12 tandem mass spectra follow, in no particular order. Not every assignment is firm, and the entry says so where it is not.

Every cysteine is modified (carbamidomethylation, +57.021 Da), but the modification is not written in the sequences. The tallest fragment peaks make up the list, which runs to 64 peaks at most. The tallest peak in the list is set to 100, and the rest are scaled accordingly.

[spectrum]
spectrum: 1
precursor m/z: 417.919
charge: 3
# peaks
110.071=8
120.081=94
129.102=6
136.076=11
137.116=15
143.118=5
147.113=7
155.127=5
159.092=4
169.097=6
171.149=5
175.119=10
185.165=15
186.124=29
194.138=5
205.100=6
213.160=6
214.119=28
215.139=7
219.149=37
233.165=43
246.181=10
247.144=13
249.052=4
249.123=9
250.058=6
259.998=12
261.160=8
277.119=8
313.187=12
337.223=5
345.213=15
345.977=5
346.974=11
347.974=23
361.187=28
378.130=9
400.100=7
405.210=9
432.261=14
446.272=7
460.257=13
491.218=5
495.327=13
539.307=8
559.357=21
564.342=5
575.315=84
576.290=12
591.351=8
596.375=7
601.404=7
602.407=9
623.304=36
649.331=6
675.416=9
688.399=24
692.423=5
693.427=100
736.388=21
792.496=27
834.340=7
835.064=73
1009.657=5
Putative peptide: FVNVVPTFGK(+8)K(+8)
ID confidence: confident, 99%
Mods: a heavy SILAC label on K10 and a heavy SILAC label on K11
Formula: C48[13C]12H94N10[15N]4O14
Backbone bonds with an ion: 7 of 10
Protein: Ubiquitin-like FUBI-ribosomal protein eS30 fusion protein (FAU, P62861)
Ion assignments:
- 120.081: F immonium
- 137.116: y1-H2O
- 155.127: y1
- 219.149: a2
- 247.144: b2
- 313.187: internal VNV
- 361.187: b3
- 432.261: a4
- 460.257: b4
- 495.327: y4
- 539.307: internal PTFGK(+8)
- 596.375: y5
- 675.416: y6-H2O
- 693.427: y6
- 792.496: y7

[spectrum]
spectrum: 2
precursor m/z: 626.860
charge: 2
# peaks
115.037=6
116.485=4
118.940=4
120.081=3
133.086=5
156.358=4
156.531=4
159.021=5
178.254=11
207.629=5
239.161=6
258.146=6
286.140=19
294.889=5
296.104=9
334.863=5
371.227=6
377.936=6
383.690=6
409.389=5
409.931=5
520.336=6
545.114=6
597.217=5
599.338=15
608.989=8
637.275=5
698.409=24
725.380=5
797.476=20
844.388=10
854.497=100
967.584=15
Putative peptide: GDLIGVVEALTR(+10)
ID confidence: fairly confident, 90%
Mods: a heavy SILAC label on R12
Formula: C48[13C]6H95N11[15N]4O18
Backbone bonds with an ion: 5 of 11
Protein: Patatin-like phospholipase domain-containing protein 6 (PNPLA6, Q8IY17)
Ion assignments:
- 258.146: a3
- 286.140: b3
- 599.338: y5
- 698.409: y6
- 797.476: y7
- 854.497: y8
- 967.584: y9

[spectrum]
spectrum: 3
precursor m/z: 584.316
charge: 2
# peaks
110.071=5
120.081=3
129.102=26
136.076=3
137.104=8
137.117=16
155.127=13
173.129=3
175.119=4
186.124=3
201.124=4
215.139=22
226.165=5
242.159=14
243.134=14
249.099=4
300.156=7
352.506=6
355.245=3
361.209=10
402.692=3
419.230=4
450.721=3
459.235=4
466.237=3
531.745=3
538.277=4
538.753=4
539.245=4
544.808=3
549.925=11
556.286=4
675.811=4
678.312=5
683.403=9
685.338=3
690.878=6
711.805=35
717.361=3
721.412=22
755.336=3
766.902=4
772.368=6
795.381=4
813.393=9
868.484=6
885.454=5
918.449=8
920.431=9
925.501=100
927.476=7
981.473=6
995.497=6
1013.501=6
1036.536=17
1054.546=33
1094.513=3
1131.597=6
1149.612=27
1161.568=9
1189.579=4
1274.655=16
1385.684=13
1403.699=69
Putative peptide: LEGFHTQISK(+8)
ID confidence: confident, 99%
Mods: a heavy SILAC label on K10
Formula: C46[13C]6H82N12[15N]2O16
Backbone bonds with an ion: 8 of 9
Protein: Proteasome activator complex subunit 1 (PSME1, Q06323)
Ion assignments:
- 110.071: H immonium
- 120.081: F immonium
- 137.117: y1-H2O
- 155.127: y1
- 173.129: internal IS-CO
- 201.124: internal IS
- 215.139: a2
- 242.159: y2
- 243.134: b2
- 300.156: b3
- 355.245: y3
- 361.209: y6^2
- 685.338: b6
- 721.412: y6
- 795.381: b7-H2O
- 813.393: b7
- 868.484: y7
- 925.501: y8
- 995.497: b9-H2O
- 1013.501: b9
- 1036.536: y9-H2O
- 1054.546: y9

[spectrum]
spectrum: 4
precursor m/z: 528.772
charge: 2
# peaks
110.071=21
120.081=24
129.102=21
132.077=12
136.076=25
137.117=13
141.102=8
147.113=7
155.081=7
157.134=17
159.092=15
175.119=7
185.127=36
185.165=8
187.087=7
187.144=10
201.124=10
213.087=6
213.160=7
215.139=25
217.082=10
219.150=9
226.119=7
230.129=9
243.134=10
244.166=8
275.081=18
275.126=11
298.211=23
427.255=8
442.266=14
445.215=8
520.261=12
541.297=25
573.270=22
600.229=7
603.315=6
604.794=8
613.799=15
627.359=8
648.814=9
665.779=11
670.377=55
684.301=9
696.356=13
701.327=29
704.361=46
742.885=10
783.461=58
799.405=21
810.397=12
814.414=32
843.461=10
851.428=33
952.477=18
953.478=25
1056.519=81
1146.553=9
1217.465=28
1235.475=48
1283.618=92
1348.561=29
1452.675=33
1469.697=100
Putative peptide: ELLQQMER(+10)
ID confidence: fairly confident, 85%
Mods: a heavy SILAC label on R8
Formula: C37[13C]6H75N9[15N]4O15S
Backbone bonds with an ion: 5 of 7
Protein: Glutathione S-transferase LANCL1 (LANCL1, O43813)
Ion assignments:
- 185.127: y1
- 215.139: a2
- 243.134: b2
- 445.215: y3
- 520.261: precursor-NH3^2
- 573.270: y4
- 684.301: y5-NH3
- 701.327: y5
- 814.414: y6

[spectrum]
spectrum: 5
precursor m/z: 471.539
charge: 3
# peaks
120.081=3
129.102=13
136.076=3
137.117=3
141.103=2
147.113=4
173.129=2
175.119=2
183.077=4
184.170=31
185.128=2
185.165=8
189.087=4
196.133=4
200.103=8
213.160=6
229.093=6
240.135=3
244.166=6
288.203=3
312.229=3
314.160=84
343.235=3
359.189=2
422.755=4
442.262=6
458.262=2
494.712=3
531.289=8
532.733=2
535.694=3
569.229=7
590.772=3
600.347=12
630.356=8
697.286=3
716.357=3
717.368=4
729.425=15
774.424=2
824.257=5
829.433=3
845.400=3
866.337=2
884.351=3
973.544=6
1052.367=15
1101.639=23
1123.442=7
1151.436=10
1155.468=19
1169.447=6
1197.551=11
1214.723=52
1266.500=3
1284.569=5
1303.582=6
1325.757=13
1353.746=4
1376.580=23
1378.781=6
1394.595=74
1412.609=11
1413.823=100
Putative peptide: EKGVDCDIDVPK + a calcium ion in place of two protons (+37.947 Da) (site open)
ID confidence: tentative, 40%
Ion assignments:
- 129.102: y1-H2O
- 147.113: y1
- 240.135: b2-H2O
- 244.166: y2
- 343.235: y3
- 458.262: y4
- 535.694: b9^2
- 569.229: y10-H2O^2
- 824.257: b7-H2O
- 866.337: y7-H2O
- 884.351: y7
- 1052.367: b9-H2O
- 1151.436: b10-H2O
- 1155.468: y10
- 1169.447: b10
- 1266.500: b11
- 1412.609: precursor

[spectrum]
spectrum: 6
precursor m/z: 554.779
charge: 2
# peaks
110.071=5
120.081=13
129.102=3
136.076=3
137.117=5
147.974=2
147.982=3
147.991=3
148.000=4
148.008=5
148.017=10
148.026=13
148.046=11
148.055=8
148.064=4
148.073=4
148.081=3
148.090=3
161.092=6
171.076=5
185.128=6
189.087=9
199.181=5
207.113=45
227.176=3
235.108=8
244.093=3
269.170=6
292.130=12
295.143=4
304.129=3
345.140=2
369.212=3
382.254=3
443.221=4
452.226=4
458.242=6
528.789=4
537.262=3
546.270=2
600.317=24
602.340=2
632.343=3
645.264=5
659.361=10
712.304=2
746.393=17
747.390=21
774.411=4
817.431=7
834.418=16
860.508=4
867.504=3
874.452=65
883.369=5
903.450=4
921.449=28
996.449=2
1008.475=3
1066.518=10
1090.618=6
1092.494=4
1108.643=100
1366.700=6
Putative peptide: SFGASGGYIGGK(+8)
ID confidence: confident, 99%
Mods: a heavy SILAC label on K12
Formula: C43[13C]6H73N11[15N]2O16
Backbone bonds with an ion: 7 of 11
Protein: Serine palmitoyltransferase 2 (SPTLC2, O15270)
Ion assignments:
- 120.081: F immonium
- 136.076: Y immonium
- 137.117: y1-H2O
- 207.113: a2
- 235.108: b2
- 269.170: y3
- 292.130: b3
- 382.254: y4
- 546.270: precursor-NH3^2
- 602.340: y6
- 659.361: y7
- 746.393: y8
- 817.431: y9
- 874.452: y10

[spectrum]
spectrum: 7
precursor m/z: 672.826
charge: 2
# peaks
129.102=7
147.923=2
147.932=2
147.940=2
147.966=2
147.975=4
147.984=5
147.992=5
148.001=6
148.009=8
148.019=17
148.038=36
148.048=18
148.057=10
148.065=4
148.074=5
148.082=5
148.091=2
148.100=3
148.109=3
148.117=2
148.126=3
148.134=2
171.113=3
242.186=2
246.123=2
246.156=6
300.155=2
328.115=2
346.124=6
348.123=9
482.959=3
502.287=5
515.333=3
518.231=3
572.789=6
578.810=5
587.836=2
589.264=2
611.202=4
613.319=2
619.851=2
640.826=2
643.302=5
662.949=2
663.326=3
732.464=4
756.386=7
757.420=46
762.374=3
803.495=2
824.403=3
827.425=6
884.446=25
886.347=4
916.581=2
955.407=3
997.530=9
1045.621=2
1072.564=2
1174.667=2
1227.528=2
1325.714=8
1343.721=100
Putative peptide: AEM(ox)LGAINQESR(+10)
ID confidence: confident, 99%
Mods: oxidation on M3 and a heavy SILAC label on R12
Formula: C47[13C]6H91N13[15N]4O21S
Backbone bonds with an ion: 6 of 11
Protein: Inositol 1,4,5-triphosphate receptor associated 2 (IRAG2, Q12912)
Ion assignments:
- 348.123: b3
- 518.231: b5
- 572.789: y10^2
- 589.264: b6
- 640.826: precursor-CH4SO^2
- 643.302: y5
- 756.386: y6
- 827.425: y7
- 884.446: y8
- 997.530: y9

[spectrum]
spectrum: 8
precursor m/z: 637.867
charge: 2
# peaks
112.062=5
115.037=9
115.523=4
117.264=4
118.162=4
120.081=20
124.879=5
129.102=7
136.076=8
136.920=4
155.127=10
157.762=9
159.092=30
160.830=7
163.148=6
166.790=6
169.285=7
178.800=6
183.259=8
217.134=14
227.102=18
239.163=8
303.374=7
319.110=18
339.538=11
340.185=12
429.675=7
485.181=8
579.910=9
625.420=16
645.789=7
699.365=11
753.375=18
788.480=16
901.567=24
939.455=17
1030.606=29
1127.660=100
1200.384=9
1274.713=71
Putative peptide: FPELYPFLLK(+8)
ID confidence: confident, 99%
Mods: a heavy SILAC label on K10
Formula: C60[13C]6H95N9[15N]2O14
Backbone bonds with an ion: 6 of 9
Protein: tRNA (32-2'-O)-methyltransferase regulator THADA (THADA, Q6YHU6)
Ion assignments:
- 120.081: F immonium
- 136.076: Y immonium
- 155.127: y1
- 217.134: a2
- 227.102: internal PE
- 340.185: internal PEL
- 625.420: y5
- 788.480: y6
- 901.567: y7
- 1030.606: y8
- 1127.660: y9

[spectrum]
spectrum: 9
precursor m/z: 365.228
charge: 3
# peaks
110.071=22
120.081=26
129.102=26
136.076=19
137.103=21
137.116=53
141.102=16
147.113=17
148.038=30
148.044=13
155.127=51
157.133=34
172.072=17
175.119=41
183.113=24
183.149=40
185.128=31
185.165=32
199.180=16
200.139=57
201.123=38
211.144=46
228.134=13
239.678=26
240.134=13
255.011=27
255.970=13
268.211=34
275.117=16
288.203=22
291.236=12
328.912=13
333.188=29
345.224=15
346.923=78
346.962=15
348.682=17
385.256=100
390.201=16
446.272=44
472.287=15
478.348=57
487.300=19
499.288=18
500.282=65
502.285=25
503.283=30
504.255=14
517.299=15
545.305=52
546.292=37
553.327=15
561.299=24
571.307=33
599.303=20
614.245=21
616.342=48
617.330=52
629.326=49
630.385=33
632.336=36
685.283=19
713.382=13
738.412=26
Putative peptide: K(+8)HDLNPLIK(+8)
ID confidence: tentative, 50%
Ion assignments:
- 110.071: H immonium
- 137.116: y1-H2O
- 155.127: y1
- 239.678: y4^2
- 268.211: y2
- 348.682: b6-NH3^2
- 478.348: y4
- 502.285: b4
- 599.303: b5-NH3
- 713.382: b6

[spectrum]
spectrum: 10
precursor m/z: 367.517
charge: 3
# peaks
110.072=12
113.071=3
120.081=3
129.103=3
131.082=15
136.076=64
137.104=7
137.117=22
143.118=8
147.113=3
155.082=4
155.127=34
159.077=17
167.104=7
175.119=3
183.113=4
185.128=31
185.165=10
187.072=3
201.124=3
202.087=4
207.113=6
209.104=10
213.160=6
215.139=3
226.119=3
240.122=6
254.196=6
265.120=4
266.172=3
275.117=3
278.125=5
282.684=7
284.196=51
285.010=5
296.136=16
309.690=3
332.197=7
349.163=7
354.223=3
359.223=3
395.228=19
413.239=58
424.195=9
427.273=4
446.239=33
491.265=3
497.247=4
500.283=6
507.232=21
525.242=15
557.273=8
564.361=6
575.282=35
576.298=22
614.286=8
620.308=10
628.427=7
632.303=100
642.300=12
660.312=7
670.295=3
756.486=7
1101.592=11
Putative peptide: SAHAGTYEVR(+10)
ID confidence: confident, 99%
Mods: a heavy SILAC label on R10
Formula: C40[13C]6H71N11[15N]4O16
Backbone bonds with an ion: 7 of 9
Protein: Translocon-associated protein subunit delta (SSR4, P51571)
Ion assignments:
- 110.072: H immonium
- 131.082: a2
- 136.076: Y immonium
- 159.077: b2
- 185.128: y1
- 209.104: internal AH
- 265.120: internal TY
- 278.125: b3-H2O
- 284.196: y2
- 296.136: b3
- 349.163: b4-H2O
- 395.228: y3-H2O
- 413.239: y3
- 424.195: b5
- 497.247: a6
- 507.232: b6-H2O
- 525.242: b6
- 576.298: y4
- 670.295: b7-H2O

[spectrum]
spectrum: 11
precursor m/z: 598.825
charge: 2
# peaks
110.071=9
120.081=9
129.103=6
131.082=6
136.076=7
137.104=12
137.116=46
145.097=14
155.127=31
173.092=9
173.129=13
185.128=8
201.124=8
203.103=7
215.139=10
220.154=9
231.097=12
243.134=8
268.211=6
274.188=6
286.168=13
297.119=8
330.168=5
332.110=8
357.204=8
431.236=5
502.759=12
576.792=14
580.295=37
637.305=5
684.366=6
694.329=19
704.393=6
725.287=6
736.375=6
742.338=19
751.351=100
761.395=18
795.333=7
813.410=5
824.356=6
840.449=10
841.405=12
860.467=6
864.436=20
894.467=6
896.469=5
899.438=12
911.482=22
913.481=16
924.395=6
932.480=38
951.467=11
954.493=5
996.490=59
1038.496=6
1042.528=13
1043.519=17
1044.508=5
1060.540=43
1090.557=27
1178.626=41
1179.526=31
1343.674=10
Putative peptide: K(+8)QNNFSLAMK(+8)
ID confidence: confident, 99%
Mods: a heavy SILAC label on K1 and a heavy SILAC label on K10
Formula: C39[13C]12H85N11[15N]4O15S
Backbone bonds with an ion: 6 of 9
Protein: DNA-dependent protein kinase catalytic subunit (PRKDC, P78527)
Ion assignments:
- 120.081: F immonium
- 137.116: y1-H2O
- 155.127: y1
- 286.168: y2
- 357.204: y3
- 704.393: y6
- 840.449: b7
- 894.467: b8-NH3
- 911.482: b8
- 932.480: y8
- 1042.528: b9
- 1043.519: y9-NH3
- 1060.540: y9

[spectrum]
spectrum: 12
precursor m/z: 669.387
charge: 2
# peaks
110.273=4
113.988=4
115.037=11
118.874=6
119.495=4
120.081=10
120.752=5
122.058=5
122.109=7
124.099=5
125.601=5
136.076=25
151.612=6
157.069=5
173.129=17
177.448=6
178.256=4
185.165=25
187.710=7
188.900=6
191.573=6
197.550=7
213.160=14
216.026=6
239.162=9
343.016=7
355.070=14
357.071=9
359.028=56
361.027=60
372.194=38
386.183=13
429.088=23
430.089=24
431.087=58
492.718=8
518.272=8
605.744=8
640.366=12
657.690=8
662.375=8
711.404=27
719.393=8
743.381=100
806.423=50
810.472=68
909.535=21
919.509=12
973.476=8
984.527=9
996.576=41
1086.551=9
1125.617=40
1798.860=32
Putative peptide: VLESVVADLLNR(+10)
ID confidence: confident, 99%
Mods: a heavy SILAC label on R12
Formula: C52[13C]6H102N12[15N]4O19
Backbone bonds with an ion: 6 of 11
Protein: Intermembrane lipid transfer protein VPS13C (VPS13C, Q709C8)
Ion assignments:
- 185.165: a2
- 213.160: b2
- 640.366: y5
- 711.404: y6
- 810.472: y7
- 909.535: y8
- 996.576: y9
- 1125.617: y10

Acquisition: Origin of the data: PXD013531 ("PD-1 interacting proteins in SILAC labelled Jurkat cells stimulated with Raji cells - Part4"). The biological material was derived from Homo sapiens. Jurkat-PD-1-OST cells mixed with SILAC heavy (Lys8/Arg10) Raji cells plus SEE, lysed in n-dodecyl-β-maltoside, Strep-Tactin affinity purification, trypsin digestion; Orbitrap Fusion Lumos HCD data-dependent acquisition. Proteins were digested with trypsin. Spectra from Orbitrap Fusion Lumos. The peak lists were processed by MaxQuant, which moves fragments of known charge to their 1+ m/z.